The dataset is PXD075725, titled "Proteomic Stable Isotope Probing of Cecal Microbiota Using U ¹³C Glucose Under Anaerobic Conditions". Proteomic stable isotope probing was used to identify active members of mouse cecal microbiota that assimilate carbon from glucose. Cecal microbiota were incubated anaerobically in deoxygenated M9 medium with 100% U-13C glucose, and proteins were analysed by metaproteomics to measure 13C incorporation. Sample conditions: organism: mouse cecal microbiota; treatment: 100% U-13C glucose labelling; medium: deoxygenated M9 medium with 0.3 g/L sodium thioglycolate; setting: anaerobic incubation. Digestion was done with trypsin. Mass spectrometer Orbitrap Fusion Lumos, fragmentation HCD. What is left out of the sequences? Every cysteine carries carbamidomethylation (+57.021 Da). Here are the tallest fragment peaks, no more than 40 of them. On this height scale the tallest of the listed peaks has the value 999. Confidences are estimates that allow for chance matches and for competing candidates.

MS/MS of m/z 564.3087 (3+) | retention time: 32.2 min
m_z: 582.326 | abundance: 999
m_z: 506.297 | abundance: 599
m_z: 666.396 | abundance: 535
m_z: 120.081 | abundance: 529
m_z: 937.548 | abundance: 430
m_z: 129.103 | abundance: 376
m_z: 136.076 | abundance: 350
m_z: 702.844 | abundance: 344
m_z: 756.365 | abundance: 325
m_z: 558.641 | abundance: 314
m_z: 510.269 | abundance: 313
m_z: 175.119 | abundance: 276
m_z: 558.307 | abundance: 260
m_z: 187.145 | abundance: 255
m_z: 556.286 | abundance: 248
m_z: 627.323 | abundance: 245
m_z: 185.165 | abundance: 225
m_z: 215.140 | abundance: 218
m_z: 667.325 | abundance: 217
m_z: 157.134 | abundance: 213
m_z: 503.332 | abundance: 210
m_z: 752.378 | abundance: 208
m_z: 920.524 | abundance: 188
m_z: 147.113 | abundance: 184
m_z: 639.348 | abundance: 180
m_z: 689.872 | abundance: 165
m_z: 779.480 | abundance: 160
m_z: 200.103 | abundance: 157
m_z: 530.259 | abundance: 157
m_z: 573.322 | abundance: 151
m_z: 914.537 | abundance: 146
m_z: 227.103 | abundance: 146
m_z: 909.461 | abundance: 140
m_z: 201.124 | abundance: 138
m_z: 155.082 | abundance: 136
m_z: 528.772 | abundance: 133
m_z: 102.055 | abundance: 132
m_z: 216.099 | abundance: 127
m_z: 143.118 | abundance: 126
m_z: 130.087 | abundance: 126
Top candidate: QAITNPEGTIYSIKR (prob. 99%)
PTMs: none
Calculated monoisotopic mass: 1689.9050 Da
Explained intensity: 55%
Bond coverage: 9 of 14
Neutral mass: 1689.904 Da
Labelled peaks: imm E at 102.055; imm Y at 136.076; y1 at 175.119; internal IT-CO at 187.145; b2 at 200.103; internal SI at 201.124; internal IT at 215.140; internal TN at 216.099; internal PE at 227.103; y4 at 503.332; b5-H2O at 510.269; prec-H2O^3 at 558.307; prec-H2O^3+i at 558.641; y10-H2O^2 at 573.322; y10^2 at 582.326; y11^2 at 639.348; y5 at 666.396; y12^2 at 689.872; y6 at 779.480; y8-NH3 at 920.524; y8 at 937.548